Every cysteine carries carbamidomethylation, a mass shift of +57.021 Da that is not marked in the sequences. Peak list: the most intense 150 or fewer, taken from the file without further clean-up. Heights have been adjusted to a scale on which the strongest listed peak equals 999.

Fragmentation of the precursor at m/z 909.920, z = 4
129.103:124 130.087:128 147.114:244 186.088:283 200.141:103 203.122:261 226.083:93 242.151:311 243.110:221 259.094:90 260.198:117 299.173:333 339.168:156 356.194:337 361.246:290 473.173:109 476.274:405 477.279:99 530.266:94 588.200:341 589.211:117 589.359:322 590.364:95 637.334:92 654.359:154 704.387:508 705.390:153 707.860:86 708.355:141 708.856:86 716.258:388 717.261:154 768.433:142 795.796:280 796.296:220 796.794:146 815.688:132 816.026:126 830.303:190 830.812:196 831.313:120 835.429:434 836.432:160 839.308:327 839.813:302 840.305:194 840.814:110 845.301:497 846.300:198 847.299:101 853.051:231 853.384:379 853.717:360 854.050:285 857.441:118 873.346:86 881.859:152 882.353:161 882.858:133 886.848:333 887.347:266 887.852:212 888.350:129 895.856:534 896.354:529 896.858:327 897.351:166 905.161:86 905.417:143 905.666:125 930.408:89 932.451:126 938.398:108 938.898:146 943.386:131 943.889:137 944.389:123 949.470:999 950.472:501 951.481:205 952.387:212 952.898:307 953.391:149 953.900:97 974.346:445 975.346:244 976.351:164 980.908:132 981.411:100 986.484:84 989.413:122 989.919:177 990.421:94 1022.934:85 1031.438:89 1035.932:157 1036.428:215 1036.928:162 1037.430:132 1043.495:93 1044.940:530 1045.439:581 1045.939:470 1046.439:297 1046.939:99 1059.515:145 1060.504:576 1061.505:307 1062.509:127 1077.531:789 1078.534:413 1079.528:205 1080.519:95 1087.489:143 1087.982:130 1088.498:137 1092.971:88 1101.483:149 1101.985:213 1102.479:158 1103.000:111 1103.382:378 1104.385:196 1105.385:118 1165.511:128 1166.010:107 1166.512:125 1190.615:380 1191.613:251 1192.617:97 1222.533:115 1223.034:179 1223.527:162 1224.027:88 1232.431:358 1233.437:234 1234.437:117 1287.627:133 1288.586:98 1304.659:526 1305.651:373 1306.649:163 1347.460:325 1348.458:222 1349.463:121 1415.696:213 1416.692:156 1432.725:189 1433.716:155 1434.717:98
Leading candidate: MVDEDQEEEEDKDSILGQ[Deamidated]IQNLQNMDLDTIK
Conf.: 55%
Close rivals: MVDEDQEEEEDKDSILGQIQNLQNMDLDTIK with an M+1 precursor 20%; MVDEDQ[Deamidated]EEEEDKDSILGQIQNLQNMDLDTIK 15%
Protein: Complexin-4 (CPLX4, Q7Z7G2); Observed mass: 3635.651 Da
Peak labels for the first candidate:
| m/z | ion |
|---|---|
| 147.11 | y1 +K |
| 260.20 | y2 +I |
| 361.25 | y3 +T |
| 476.27 | y4 +D |
| 589.36 | y5 +L |
| 704.39 | y6 +D |
| 835.43 | y7 +M |
| 949.47 | y8 +N |
| 1077.53 | y9 +Q |
| 1190.62 | y10 +L |
| 1304.66 | y11 +N |
| 1432.73 | y12 +Q |
| 129.10 | y1-H2O |
| 130.09 | y1-NH3 |
| 932.45 | y8-NH3 |
| 1059.52 | y9-H2O |
| 1060.50 | y9-NH3 |
| 530.27 | y9-H2O 2+ |
| 1287.63 | y11-NH3 |
| 1415.70 | y12-NH3 |
| 707.86 | y12-H2O 2+ |
| 708.36 | y12-NH3 2+ |
| 203.12 | a2 |
| 905.42 | precursor-H2O 4+ |
| 905.67 | precursor-NH3 4+ |
| 356.19 | IQN internal |
| 477.28 | y4 13C |
| 590.36 | y5 13C |
| 705.39 | y6 13C |
| 708.86 | y12-NH3 2+ 13C |
| 836.43 | y7 13C |
| 950.47 | y8 13C |
| 951.48 | y8 13C2 |
| 1061.51 | y9-NH3 13C |
| 1062.51 | y9-NH3 13C2 |
| 1078.53 | y9 13C |
| 1191.61 | y10 13C |
| 1192.62 | y10 13C2 |
| 1305.65 | y11 13C |
| 1306.65 | y11 13C2 |
| 1416.69 | y12-NH3 13C |
| 1433.72 | y12 13C |
| 1434.72 | y12 13C2 |

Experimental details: The sample was taken from Homo sapiens. The protease here was trypsin. Fragmentation by HCD.